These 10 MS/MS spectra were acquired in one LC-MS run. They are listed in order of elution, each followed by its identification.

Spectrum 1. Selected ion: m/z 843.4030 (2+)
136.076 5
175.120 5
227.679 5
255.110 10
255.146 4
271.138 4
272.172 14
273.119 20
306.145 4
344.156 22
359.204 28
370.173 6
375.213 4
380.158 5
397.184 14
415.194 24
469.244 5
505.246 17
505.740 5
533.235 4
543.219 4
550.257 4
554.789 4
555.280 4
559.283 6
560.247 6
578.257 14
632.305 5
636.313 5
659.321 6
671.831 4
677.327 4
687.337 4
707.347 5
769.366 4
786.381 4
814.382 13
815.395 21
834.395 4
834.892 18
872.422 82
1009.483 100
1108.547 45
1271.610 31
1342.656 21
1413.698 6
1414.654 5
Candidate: GSQAAYVHGQQAESPR (0.99)
Precursor error: -0.2 ppm | Explained intensity: 91% | Bond coverage: 12 of 15 | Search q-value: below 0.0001 | Neutral mass: 1684.791 Da
Annotated peaks: 136.076 = imm Y | 175.120 = y1 | 255.110 = b3-H2O | 255.146 = y2-NH3 | 271.138 = QAA internal | 272.172 = y2 | 273.119 = b3 | 306.145 = AAY internal | 344.156 = b4 | 359.204 = y3 | 397.184 = b5-H2O | 415.194 = b5 | 505.246 = y9^2 | 554.789 = y10^2 | 559.283 = y5 | 560.247 = b6-H2O | 578.257 = b6 | 636.313 = y11^2 | 659.321 = b7-H2O | 671.831 = y12^2 | 677.327 = b7 | 687.337 = y6 | 707.347 = y13^2 | 814.382 = b8 | 815.395 = y7 | 834.395 = precursor-H2O^2 | 834.892 = precursor-NH3^2 | 872.422 = y8 | 1009.483 = y9 | 1108.547 = y10 | 1271.610 = y11 | 1342.656 = y12 | 1413.698 = y13 | 1414.654 = b14

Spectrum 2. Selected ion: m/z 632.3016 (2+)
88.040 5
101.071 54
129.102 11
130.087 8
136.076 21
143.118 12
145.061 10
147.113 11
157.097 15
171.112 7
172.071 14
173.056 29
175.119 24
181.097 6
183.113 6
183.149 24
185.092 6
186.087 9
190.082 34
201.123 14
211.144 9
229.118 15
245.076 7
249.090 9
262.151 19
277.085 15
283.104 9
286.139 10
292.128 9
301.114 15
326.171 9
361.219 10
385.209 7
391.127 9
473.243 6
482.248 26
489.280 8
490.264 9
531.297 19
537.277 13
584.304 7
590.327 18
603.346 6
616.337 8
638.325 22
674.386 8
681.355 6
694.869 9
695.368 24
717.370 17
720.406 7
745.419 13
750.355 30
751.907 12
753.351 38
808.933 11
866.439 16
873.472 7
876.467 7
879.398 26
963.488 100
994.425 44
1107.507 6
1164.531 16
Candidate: VGLDEC(cam)TQVSR (0.99)
Precursor error: -3.0 ppm | Explained intensity: 31% | Bond coverage: 10 of 10 | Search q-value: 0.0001 | Neutral mass: 1262.589 Da
Annotated peaks: 88.040 = imm D | 101.071 = imm Q | 129.102 = a2 | 157.097 = b2 | 175.119 = y1 | 262.151 = y2 | 286.139 = GLD internal | 361.219 = y3 | 385.209 = b4 | 391.127 = EC(cam)T internal | 489.280 = y4 | 590.327 = y5 | 750.355 = y6 | 879.398 = y7 | 994.425 = y8 | 1107.507 = y9 | 1164.531 = y10

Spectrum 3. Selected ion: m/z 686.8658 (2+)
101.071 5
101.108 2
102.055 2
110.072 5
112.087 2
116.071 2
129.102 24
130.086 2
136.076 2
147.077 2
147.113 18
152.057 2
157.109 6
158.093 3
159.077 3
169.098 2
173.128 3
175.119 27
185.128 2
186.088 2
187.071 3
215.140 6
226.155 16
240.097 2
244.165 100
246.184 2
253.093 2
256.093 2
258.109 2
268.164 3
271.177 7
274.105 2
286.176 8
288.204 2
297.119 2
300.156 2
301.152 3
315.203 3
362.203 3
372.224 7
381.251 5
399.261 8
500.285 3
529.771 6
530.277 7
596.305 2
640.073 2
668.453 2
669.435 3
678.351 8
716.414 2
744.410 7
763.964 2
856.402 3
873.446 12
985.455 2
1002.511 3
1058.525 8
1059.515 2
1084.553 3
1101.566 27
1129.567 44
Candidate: RMIETIEQGAPK (0.99)
Precursor error: -0.7 ppm | Explained intensity: 71% | Bond coverage: 7 of 11 | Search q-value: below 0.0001 | Neutral mass: 1371.717 Da
Annotated peaks: 101.071 = imm Q | 101.108 = imm K | 102.055 = imm E | 112.087 = imm R-NH3 | 129.102 = y1-H2O | 130.086 = y1-NH3 | 147.113 = y1 | 158.093 = QG-CO internal | 169.098 = AP internal | 186.088 = QG internal | 215.140 = TI internal | 226.155 = y2-H2O | 240.097 = EQ-H2O internal | 244.165 = y2 | 258.109 = EQ internal | 315.203 = y3 | 372.224 = y4 | 500.285 = y5 | 529.771 = b9^2 | 530.277 = b4 | 678.351 = precursor-NH3^2 | 716.414 = a6 | 744.410 = b6 | 873.446 = b7 | 1058.525 = b9 | 1101.566 = a10 | 1129.567 = b10

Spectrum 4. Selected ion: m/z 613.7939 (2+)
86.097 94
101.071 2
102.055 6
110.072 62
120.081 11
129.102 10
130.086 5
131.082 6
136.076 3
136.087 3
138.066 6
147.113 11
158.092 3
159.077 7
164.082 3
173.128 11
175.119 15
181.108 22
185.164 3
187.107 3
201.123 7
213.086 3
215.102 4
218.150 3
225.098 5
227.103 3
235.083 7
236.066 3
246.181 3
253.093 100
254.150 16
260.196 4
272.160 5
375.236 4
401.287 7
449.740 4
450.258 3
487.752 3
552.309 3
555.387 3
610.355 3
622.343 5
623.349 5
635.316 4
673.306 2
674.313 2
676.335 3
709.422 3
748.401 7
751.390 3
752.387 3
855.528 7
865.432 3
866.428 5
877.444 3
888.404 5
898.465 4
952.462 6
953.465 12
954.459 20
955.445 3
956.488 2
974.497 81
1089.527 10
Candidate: HDPELMESLR (0.99)
Precursor error: -2.3 ppm | Explained intensity: 63% | Bond coverage: 7 of 9 | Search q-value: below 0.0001 | Neutral mass: 1225.573 Da
Annotated peaks: 86.097 = imm L/I | 102.055 = imm E | 110.072 = imm H | 158.092 = y1-NH3 | 173.128 = SL-CO internal | 175.119 = y1 | 201.123 = SL internal | 213.086 = DP internal | 225.098 = a2 | 227.103 = PE internal | 235.083 = b2-H2O | 253.093 = b2 | 375.236 = y3 | 487.752 = y8^2 | 635.316 = y5 | 748.401 = y6 | 877.444 = y7 | 956.488 = y8-H2O | 974.497 = y8 | 1089.527 = y9

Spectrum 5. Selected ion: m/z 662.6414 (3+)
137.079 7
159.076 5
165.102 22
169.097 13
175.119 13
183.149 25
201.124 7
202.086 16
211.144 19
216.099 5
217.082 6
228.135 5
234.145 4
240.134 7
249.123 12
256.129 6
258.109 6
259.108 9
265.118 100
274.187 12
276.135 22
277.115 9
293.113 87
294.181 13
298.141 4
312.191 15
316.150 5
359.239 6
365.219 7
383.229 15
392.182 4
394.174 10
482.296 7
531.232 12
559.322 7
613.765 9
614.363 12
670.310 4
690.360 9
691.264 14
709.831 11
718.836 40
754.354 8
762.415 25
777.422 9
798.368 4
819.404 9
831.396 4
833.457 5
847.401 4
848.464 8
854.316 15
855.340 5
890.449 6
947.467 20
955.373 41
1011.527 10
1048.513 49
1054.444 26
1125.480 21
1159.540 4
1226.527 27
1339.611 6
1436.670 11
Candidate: YEVSAPLTAVTYC(cam)HC(cam)SK (0.99)
Precursor error: +0.0 ppm | Explained intensity: 61% | Bond coverage: 13 of 16 | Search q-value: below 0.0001 | Neutral mass: 1984.902 Da
Annotated peaks: 159.076 = SA internal | 169.097 = AP internal | 183.149 = PL-CO internal | 201.124 = VT internal | 211.144 = PL internal | 234.145 = y2 | 256.129 = SAP internal | 265.118 = a2 | 293.113 = b2 | 294.181 = PLT-H2O internal | 298.141 = EVS-H2O internal | 312.191 = PLT internal | 316.150 = EVS internal | 383.229 = APLT internal | 392.182 = b3 | 394.174 = y3 | 482.296 = PLTAV internal | 531.232 = y4 | 613.765 = y10^2 | 670.310 = y11^2 | 691.264 = y5 | 709.831 = y12-H2O^2 | 718.836 = y12^2 | 754.354 = y13^2 | 847.401 = y15^2 | 955.373 = y7 | 1054.444 = y8 | 1125.480 = y9 | 1226.527 = y10 | 1339.611 = y11 | 1436.670 = y12

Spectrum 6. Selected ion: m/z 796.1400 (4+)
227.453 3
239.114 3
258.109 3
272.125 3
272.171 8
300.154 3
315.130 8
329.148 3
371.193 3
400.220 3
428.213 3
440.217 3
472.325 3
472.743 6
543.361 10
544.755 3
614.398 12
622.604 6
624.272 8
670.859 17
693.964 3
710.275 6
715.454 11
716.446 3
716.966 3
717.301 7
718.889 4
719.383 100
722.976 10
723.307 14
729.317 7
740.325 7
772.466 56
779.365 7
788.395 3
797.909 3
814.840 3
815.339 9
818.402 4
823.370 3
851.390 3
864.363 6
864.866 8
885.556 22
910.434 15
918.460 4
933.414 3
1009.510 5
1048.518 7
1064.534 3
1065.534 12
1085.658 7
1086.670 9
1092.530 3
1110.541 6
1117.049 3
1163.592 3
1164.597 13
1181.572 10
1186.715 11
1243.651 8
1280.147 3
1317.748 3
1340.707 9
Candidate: DAAGATHPVMHAC(cam)GHDVHMTSLLGTAALLAR (0.99)
Precursor error: -2.2 ppm | Explained intensity: 36% | Bond coverage: 16 of 30 | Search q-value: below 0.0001 | Neutral mass: 3180.531 Da
Annotated peaks: 258.109 = b3 | 315.130 = b4 | 472.325 = y4 | 543.361 = y5 | 544.755 = b11^2 | 614.398 = y6 | 624.272 = b7 | 715.454 = y7 | 772.466 = y8 | 814.840 = b16^2 | 864.363 = b17^2 | 864.866 = b17^2 isotope | 885.556 = y9 | 933.414 = b10-H2O | 1085.658 = y11 | 1086.670 = y11 isotope | 1181.572 = y22^2 | 1186.715 = y12 | 1317.748 = y13

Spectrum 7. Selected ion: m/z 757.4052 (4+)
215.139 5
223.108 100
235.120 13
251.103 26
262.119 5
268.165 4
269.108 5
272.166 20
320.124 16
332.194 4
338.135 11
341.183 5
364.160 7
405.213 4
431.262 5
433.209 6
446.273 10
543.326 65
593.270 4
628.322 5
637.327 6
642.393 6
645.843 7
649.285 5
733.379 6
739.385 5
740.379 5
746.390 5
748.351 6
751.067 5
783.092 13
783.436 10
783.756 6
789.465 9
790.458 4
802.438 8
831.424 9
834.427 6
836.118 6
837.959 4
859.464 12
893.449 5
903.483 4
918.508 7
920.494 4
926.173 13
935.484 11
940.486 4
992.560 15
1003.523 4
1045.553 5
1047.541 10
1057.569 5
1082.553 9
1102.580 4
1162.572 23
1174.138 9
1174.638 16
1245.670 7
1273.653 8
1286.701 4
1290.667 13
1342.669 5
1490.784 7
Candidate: SYSLASAPHEPLVAITVKDEEFVPGLTR (0.99)
Precursor error: +5.2 ppm | Explained intensity: 71% | Bond coverage: 16 of 27 | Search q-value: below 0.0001 | Neutral mass: 3025.592 Da
Annotated peaks: 215.139 = IT internal | 223.108 = a2 | 235.120 = PH internal | 251.103 = b2 | 268.165 = PGL internal | 272.166 = y5^2 | 320.124 = b3-H2O | 338.135 = b3 | 364.160 = PHE internal | 433.209 = b4-H2O | 446.273 = y4 | 543.326 = y5 | 637.327 = y11-NH3^2 | 642.393 = y6 | 645.843 = y11^2 | 783.092 = y21^3 | 789.465 = y7 | 802.438 = y14^2 | 837.959 = y15^2 | 859.464 = y24^3 | 918.508 = y8 | 926.173 = y26^3 | 992.560 = y18^2 | 1047.541 = y9 | 1162.572 = y10 | 1174.138 = y21^2 | 1174.638 = y21^2 isotope | 1273.653 = y11-NH3 | 1290.667 = y11 | 1490.784 = y13
Probably mixed in: VVIFAAGTGNPYFTTDTAASLR, 3+, precursor 758.06. Ions: 834.427 = y8 | 935.484 = y9 | 1082.553 = y10 | 1342.669 = y12

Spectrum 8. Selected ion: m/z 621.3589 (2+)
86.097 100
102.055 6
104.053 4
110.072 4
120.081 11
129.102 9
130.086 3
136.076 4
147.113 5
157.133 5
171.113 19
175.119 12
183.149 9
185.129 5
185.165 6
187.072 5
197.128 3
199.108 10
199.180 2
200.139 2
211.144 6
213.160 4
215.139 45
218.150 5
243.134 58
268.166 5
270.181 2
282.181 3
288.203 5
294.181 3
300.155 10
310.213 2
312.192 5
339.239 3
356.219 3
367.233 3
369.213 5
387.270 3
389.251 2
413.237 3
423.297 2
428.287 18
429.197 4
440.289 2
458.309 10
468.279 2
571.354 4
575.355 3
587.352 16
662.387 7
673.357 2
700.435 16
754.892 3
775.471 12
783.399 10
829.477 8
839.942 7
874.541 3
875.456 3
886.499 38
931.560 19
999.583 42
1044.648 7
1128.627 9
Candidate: IELGEIEAVLR (0.99)
Precursor error: +0.4 ppm | Explained intensity: 66% | Bond coverage: 10 of 10 | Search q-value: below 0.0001 | Neutral mass: 1240.703 Da
Annotated peaks: 86.097 = imm L/I | 102.055 = imm E | 171.113 = LG internal | 175.119 = y1 | 185.165 = VL-CO internal | 187.072 = GE internal | 213.160 = VL internal | 215.139 = a2 | 243.134 = b2 | 288.203 = y2 | 294.181 = y5^2 | 300.155 = ELG internal | 356.219 = b3 | 387.270 = y3 | 413.237 = b4 | 429.197 = ELGE internal | 458.309 = y4 | 587.352 = y5 | 700.435 = y6 | 829.477 = y7 | 886.499 = y8 | 999.583 = y9 | 1128.627 = y10
Probably mixed in: TPLGVLSFPLAK, 2+, precursor 621.88. Ions: 147.113 = y1 | 199.108 = b2 | 218.150 = y2 | 312.192 = b3 | 369.213 = b4 | 428.287 = y4 | 468.279 = b5 | 575.355 = y5 | 662.387 = y6 | 775.471 = y7 | 874.541 = y8 | 931.560 = y9 | 1044.648 = y10

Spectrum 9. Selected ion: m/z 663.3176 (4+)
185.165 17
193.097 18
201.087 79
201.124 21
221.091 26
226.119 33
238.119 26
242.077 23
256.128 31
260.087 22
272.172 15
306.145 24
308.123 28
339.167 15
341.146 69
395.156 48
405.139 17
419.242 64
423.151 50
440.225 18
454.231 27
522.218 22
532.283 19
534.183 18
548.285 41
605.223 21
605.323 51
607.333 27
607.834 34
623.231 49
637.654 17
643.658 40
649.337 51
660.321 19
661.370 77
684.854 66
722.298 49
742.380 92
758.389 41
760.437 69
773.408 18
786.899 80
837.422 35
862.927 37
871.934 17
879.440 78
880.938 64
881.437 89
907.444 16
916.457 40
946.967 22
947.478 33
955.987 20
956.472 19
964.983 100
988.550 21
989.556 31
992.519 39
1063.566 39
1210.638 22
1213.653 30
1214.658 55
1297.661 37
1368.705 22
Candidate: AEDSGYVPASTGFASFALHHWMLR (0.99)
Precursor error: -0.8 ppm | Explained intensity: 66% | Bond coverage: 17 of 23 | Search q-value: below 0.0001 | Neutral mass: 2649.241 Da
Annotated peaks: 193.097 = GY-CO internal | 201.087 = b2 | 221.091 = GY internal | 238.119 = PAS-H2O internal | 242.077 = DSG-H2O internal | 256.128 = PAS internal | 260.087 = DSG internal | 306.145 = TGF internal | 308.123 = SGY internal | 419.242 = y3 | 423.151 = DSGY internal | 440.225 = y6^2 | 532.283 = y8^2 | 605.223 = b6-H2O | 605.323 = y4 | 623.231 = b6 | 643.658 = y17^3 | 649.337 = y10^2 | 684.854 = y11^2 | 722.298 = b7 | 742.380 = y5 | 758.389 = y12^2 | 786.899 = y13^2 | 837.422 = y14^2 | 871.934 = y15-H2O^2 | 879.440 = y6 | 880.938 = y15^2 | 881.437 = y15^2 isotope | 907.444 = y16-H2O^2 | 916.457 = y16^2 | 955.987 = y17-H2O^2 | 956.472 = y17-NH3^2 | 964.983 = y17^2 | 992.519 = y7 | 1063.566 = y8 | 1210.638 = y9 | 1297.661 = y10 | 1368.705 = y11

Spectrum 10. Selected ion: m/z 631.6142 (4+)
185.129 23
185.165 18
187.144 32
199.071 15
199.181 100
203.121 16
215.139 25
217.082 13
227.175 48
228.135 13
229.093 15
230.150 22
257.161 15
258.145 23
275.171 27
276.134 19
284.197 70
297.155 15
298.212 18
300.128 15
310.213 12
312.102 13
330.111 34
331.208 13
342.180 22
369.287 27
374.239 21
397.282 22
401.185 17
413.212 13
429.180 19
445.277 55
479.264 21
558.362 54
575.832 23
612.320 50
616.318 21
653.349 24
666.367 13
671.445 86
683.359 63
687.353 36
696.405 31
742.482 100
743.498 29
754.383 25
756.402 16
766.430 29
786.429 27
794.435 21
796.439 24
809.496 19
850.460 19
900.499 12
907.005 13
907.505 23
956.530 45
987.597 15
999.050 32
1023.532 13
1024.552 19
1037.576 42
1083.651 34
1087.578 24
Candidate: LLATKPQAC(cam)VKLLMGIVAHFGQK (0.90)
Precursor error: +1.9 ppm | Explained intensity: 27% | Bond coverage: 10 of 22 | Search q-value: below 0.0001 | Neutral mass: 2522.428 Da
Annotated peaks: 199.181 = a2 | 227.175 = b2 | 257.161 = y2-H2O | 258.145 = y2-NH3 | 275.171 = y2 | 297.155 = PQA internal | 298.212 = b3 | 479.264 = y4 | 616.318 = y5 | 666.367 = y18^3 | 687.353 = y6 | 766.430 = y21^3 | 786.429 = y7 | 956.530 = y9 | 999.050 = y18^2 | 1087.578 = y10
Probably mixed in: IGLIGGGQIGGNLALLAVQK, 3+, precursor 631.38. Ions: 284.197 = b3 | 374.239 = y3 | 397.282 = b4 | 445.277 = y4 | 558.362 = y5 | 671.445 = y6 | 696.405 = b8 | 742.482 = y7 | 1037.576 = b12 | 1083.651 = y11

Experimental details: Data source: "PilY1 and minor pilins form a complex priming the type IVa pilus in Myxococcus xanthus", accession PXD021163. Species: Myxococcus xanthus DK 1622. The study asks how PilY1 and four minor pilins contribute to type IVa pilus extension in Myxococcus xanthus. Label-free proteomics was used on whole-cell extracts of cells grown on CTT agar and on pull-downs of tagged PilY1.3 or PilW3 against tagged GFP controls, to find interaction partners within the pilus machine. The sample: strain: DK1622 derivative. Cleaved with trypsin. The instrument used was Q Exactive.